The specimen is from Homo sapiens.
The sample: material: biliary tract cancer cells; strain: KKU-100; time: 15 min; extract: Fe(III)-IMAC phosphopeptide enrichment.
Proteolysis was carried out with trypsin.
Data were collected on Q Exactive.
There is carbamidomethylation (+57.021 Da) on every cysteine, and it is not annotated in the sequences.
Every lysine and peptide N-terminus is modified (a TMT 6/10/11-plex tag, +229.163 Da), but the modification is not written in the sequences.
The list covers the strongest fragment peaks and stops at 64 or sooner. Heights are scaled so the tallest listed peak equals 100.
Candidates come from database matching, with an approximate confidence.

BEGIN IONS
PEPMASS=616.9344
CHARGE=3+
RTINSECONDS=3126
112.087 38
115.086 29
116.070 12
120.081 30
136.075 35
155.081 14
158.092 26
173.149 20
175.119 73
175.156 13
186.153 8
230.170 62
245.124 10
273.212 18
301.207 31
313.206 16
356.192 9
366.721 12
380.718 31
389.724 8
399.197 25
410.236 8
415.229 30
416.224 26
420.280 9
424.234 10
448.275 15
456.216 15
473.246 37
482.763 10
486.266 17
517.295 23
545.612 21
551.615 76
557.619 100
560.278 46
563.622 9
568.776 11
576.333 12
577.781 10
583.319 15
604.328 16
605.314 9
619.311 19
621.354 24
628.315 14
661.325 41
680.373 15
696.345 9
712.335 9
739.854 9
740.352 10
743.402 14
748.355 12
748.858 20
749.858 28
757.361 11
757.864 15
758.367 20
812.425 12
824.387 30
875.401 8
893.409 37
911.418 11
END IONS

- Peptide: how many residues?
  14 amino acid residues.

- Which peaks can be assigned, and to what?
  175.119 is y1 +R; 416.224 is y4 +PGS; 473.246 is y5 +G; 560.278 is y6 +S; 661.325 is y7 +T; 824.387 is y8 +Y; 301.207 is b1 +A; 448.275 is b2 +F; 158.092 is y1-NH3; 245.124 is y2-NH3; 399.197 is y4-NH3; 456.216 is y5-NH3; 893.409 is y9-H3PO4; 568.776 is y11-H3PO4 2+; 517.295 is b3-H3PO4; 604.328 is b4-H3PO4; 380.718 is b5-H3PO4 2+; 273.212 is a1; 420.280 is a2; 155.081 is int. GP; 112.087 is imm(R-NH3); 120.081 is imm(F); 136.075 is imm(Y); 230.170 is cleaved tag

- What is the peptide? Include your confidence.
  {"AFS(ph)SRS(ph)YTSGPGSR": "90%"}

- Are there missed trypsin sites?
  1 skipped, after R5.

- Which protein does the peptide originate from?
  Keratin, type II cytoskeletal 8 (KRT8, P05787), residues 19 to 32.

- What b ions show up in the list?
  b1 and b2.

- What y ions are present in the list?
  y1, y4, y5, y6, y7 and y8.